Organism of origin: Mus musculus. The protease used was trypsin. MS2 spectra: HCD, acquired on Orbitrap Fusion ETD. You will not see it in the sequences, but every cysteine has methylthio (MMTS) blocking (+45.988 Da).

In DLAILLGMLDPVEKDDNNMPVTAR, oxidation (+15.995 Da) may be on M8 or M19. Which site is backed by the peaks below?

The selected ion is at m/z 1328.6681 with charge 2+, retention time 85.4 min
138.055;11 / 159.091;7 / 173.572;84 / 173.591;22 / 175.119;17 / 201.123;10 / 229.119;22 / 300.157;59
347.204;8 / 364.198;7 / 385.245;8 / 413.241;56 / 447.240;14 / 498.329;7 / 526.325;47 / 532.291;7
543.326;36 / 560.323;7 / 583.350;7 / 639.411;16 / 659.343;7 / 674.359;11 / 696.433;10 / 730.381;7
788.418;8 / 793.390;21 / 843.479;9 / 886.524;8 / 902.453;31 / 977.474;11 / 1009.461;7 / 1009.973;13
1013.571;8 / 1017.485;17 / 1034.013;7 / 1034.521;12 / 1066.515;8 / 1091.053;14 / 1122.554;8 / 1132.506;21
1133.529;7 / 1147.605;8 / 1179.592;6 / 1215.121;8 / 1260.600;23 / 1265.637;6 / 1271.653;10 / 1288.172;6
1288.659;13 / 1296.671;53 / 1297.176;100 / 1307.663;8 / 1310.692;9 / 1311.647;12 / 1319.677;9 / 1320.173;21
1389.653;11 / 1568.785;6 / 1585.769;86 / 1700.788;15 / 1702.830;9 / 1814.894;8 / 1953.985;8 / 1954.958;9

The modification sits at M8, so the peptide is DLAILLGM(+15.99)LDPVEKDDNNMPVTAR. A fit to y8 at 902.453, y11 at 1260.600 and y14 at 1585.769 is obtained with M8 and not with M19.

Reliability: almost certain, 99%
Peak assignments: y1 at 175.12 | a2 at 201.12 | b2 at 229.12 | b3 at 300.16 | y3 at 347.20 | a4 at 385.25 | b4 at 413.24 | a5 at 498.33 | b5 at 526.33 | y5 at 543.33 | b6 at 639.41 | y6 at 674.36 | b7 at 696.43 | y7 at 788.42 | y14++ at 793.39 | b8 at 843.48 | y8 at 902.45 | y18-CH4SO++ at 977.47 | y18++ at 1009.46 | y9 at 1017.49 | y20++ at 1122.55 | y10 at 1132.51 | y11 at 1260.60 | precursor-CH4SO++ at 1296.67 | precursor-CH4SO++ iso1 at 1297.18 | precursor-H2O++ at 1319.68 | precursor-NH3++ at 1320.17 | y12 at 1389.65 | y14 at 1585.77 | y15 at 1700.79